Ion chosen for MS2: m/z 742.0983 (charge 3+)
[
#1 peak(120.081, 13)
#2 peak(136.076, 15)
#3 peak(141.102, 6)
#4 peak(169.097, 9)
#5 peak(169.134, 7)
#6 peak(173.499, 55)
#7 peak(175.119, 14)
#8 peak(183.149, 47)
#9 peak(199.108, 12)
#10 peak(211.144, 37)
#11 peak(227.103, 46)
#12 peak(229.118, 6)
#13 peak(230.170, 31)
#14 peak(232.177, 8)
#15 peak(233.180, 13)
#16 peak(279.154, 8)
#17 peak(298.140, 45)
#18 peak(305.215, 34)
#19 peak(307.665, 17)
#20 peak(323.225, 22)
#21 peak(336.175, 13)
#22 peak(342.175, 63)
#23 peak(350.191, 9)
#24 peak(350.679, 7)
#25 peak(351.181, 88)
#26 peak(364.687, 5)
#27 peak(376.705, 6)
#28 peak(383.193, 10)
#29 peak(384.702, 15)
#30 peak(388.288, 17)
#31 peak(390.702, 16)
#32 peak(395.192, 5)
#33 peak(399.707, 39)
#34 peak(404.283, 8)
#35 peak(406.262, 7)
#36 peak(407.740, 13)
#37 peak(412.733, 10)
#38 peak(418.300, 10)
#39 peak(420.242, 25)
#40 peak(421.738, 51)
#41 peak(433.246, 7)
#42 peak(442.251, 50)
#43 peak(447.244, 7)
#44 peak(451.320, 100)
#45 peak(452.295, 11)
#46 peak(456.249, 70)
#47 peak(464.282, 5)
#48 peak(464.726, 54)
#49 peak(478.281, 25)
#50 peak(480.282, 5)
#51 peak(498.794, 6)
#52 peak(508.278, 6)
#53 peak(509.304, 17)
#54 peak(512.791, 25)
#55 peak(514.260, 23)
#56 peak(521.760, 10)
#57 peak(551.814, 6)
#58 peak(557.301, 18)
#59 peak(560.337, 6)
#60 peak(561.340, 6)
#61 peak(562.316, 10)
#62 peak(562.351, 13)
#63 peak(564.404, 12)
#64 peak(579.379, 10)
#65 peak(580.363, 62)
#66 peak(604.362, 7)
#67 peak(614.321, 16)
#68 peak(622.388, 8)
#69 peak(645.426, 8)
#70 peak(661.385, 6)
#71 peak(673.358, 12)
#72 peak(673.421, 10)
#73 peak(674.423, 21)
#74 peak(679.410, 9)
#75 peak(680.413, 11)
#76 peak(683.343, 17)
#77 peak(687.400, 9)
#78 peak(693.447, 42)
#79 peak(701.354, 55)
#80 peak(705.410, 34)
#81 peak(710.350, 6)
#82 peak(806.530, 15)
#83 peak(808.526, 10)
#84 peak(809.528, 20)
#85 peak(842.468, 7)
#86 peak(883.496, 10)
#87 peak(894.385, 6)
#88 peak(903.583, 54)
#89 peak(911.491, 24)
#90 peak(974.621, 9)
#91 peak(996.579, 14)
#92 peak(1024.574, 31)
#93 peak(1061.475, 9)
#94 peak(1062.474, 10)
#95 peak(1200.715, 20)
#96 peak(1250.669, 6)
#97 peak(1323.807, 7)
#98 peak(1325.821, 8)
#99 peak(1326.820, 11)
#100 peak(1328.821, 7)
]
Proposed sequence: [TMTpro]-DHGSPLLPEAPLLEK[TMTpro]
How sure: confident, 99%
Elemental formula: C89[13C]14H168N20[15N]4O29
Matched intensity: 57%
Backbone bonds with an ion: 13 of 14
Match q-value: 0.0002
Source protein: Receptor-type tyrosine-protein phosphatase N2 (Ptprn2, Q63475)
Residues: 393-407
Measured neutral mass: 2223.273 Da
Fragment matches:
mz,ion
141.10,int. AP-CO
169.10,int. AP
183.15,int. PL-CO
199.11,int. PE-CO
211.14,int. PL
227.10,int. PE
279.15,b2²⁺
298.14,int. PEA
305.22,cleaved tag
307.67,b3²⁺
342.18,b4-H2O²⁺
351.18,b4²⁺
390.70,b5-H2O²⁺
395.19,int. PEAP
399.71,b5²⁺
420.24,b1
447.24,b6-H2O²⁺
451.32,y1
452.30,y5²⁺
456.25,b6²⁺
508.28,int. PEAPL
512.79,b7²⁺
557.30,b2
562.35,y2-H2O
580.36,y2
614.32,b3
673.36,a4
683.34,b4-H2O
693.45,y3
701.35,b4
806.53,y4
883.50,a6
903.58,y5
911.49,b6
974.62,y6
996.58,a7
1024.57,b7
1200.72,y8
1250.67,b9

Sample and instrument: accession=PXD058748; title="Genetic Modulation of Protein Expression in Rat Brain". Taxon: Rattus norvegicus. Sample conditions: material: whole brain. The proteins had been digested by trypsin. The peptide ions were fragmented by HCD; the mass spectrometer was Orbitrap Fusion.